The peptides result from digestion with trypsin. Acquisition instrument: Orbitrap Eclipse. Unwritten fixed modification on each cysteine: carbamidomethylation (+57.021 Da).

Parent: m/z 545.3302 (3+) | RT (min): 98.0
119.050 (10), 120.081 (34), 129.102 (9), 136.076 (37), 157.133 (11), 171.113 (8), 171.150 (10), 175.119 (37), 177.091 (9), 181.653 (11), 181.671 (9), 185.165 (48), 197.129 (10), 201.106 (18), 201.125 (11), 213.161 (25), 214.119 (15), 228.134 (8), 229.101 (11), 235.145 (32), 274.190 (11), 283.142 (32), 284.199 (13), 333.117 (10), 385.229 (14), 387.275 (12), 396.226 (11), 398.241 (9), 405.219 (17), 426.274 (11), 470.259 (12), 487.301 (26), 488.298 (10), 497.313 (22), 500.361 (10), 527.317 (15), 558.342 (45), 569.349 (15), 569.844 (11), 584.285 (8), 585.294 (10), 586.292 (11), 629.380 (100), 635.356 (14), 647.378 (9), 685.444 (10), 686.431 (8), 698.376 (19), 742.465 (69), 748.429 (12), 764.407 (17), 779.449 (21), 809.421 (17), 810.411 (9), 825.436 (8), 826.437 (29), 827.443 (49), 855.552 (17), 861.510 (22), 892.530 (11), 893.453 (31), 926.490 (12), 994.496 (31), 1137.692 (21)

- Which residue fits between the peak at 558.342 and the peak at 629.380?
  The spacing of 71.038 matches alanine (A), whose residue mass is 71.037.

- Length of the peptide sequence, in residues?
  Residue count: 17.

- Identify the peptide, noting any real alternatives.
    LVAAAAPGQILAAAQLR (near certain, 99%)

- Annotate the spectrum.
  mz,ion
175.119,y1
185.165,a2
213.161,b2
214.119,int AAA
283.142,int PGQ
284.199,b3
396.226,int PGQI
426.274,b5
487.301,y4
497.313,b6
558.342,y5
569.349,y11^2+
629.380,y6
742.465,y7
779.449,b9
855.552,y8
892.530,b10
1137.692,y11